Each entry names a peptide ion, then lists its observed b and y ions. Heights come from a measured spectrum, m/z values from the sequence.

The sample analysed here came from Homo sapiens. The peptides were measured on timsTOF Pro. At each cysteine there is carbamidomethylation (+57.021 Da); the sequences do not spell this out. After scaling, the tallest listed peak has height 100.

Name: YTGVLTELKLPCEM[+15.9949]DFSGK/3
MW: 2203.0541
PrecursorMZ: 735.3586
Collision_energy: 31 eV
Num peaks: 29
265.118 55 b2
322.140 26 b3
415.173 36 y7++
421.208 44 b4
438.235 25 y4
534.292 20 b5
543.715 40 y9++
559.826 35 b10++
600.257 65 y10++
635.340 34 b6
664.305 16 y11++
700.297 25 y6
720.847 39 y12++
764.383 14 b7
785.368 46 y13++
835.892 36 y14++
877.467 13 b8
883.921 22 b15++
892.434 51 y15++
941.968 19 y16++
957.455 19 b16++
970.479 100 y17++
989.370 46 y8
1000.971 35 b17++
1021.003 20 y18++
1086.423 27 y9
1118.646 26 b10
1199.507 14 y10
1375.729 5 b12

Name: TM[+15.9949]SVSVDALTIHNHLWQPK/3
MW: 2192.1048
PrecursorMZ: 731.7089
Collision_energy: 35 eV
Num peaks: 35
244.166 65 y2
249.090 91 b2
336.122 100 b3
372.224 67 y3
404.727 68 y6++
435.191 57 b4
461.748 46 y7++
522.223 50 b5
530.278 50 y8++
558.303 66 y4
586.820 72 y9++
621.291 50 b6
636.319 39 b12++
637.344 61 y10++
671.388 30 y5
693.340 79 b13++
693.886 98 y11++
729.404 95 y12++
736.318 8 b7
786.918 56 y13++
808.446 47 y6
818.412 17 b15++
836.452 66 y14++
879.968 93 y15++
911.451 52 b16++
920.439 51 b9
922.489 41 y7
929.502 31 y16++
973.018 57 y17++
975.481 50 b17++
1046.536 43 y18++
1059.548 43 y8
1172.632 17 y9
1273.680 42 y10
1386.764 36 y11

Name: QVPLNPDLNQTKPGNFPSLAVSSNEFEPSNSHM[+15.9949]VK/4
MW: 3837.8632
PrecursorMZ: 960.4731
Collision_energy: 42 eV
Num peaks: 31
228.134 37 b2
325.187 42 b3
393.217 39 y3
409.695 37 y7++
438.271 37 b4
458.221 51 y8++
522.743 51 y9++
530.276 29 y4
552.314 23 b5
596.277 22 y10++
617.308 29 y5
717.820 29 y12++
723.391 7 b13++
731.350 19 y6
761.336 26 y13++
764.394 26 b7
818.383 67 y7
882.457 38 b16++
889.904 56 y16++
915.435 100 y8
930.984 28 b17++
946.446 49 y17++
974.500 40 b18++
989.962 14 y18++
1038.489 35 y19++
1044.478 9 y9
1191.546 34 y10
1246.082 37 y23++
1324.669 15 b25++
1434.632 25 y12
1644.286 59 y30++

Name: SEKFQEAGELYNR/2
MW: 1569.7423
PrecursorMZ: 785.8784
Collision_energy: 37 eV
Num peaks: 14
289.162 10 y2
345.177 46 b3
452.225 62 y3
492.245 31 b4
565.309 94 y4
620.304 75 b5
694.352 36 y5
749.346 30 b6
751.373 47 y6
820.384 23 b7
822.410 100 y7
951.453 46 y8
1079.512 33 y9
1226.580 27 y10

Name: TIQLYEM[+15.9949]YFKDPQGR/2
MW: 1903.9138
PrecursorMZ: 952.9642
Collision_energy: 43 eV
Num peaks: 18
343.198 43 b3
360.199 57 y3
456.282 33 b4
457.252 100 y4
572.279 27 y5
619.345 22 b5
700.374 6 y6
748.388 6 b6
847.442 25 y7
895.423 21 b7
1010.505 16 y8
1058.486 24 b8
1157.541 17 y9
1286.583 20 y10
1448.677 22 b11
1449.647 12 y11
1562.731 12 y12
1690.789 12 y13

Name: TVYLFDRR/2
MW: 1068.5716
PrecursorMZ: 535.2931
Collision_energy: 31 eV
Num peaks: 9
331.220 100 y2
364.187 79 b3
446.247 46 y3
477.271 18 b4
593.315 47 y4
706.399 8 y5
739.366 25 b6
869.463 19 y6
895.467 8 b7

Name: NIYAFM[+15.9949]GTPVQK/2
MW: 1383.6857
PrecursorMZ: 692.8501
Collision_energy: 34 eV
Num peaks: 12
228.134 73 b2
275.171 16 y2
391.198 62 b3
462.235 65 b4
471.293 100 y4
572.340 28 y5
609.303 44 b5
629.362 36 y6
776.397 35 y7
923.466 70 y8
994.503 76 y9
1157.566 30 y10

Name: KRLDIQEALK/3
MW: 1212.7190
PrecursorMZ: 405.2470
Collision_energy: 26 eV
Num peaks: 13
257.161 71 b4++
260.197 47 y2
285.203 35 b2
331.234 100 y3
377.732 71 b6++
398.287 63 b3
442.253 56 b7++
460.277 39 y4
513.314 81 b4
588.335 32 y5
626.398 93 b5
754.457 36 b6
954.537 26 b8

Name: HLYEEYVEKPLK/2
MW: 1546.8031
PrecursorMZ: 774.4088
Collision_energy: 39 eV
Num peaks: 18
251.150 71 b2
260.197 28 y2
357.250 34 y3
414.214 59 b3
485.345 100 y4
543.256 31 b4
614.387 11 y5
672.299 37 b5
713.456 12 y6
835.362 27 b6
876.519 46 y7
934.430 20 b7
1005.562 23 y8
1063.473 14 b8
1134.604 29 y9
1191.568 26 b9
1297.667 28 y10
1410.751 25 y11

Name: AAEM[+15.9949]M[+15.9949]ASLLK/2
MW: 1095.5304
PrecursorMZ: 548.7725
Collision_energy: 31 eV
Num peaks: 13
260.197 58 y2
272.124 19 b3
373.281 19 y3
419.159 20 b4
460.313 24 y4
531.350 61 y5
566.195 11 b5
637.232 9 b6
678.385 100 y6
724.264 36 b7
825.421 48 y7
954.463 31 y8
1025.501 55 y9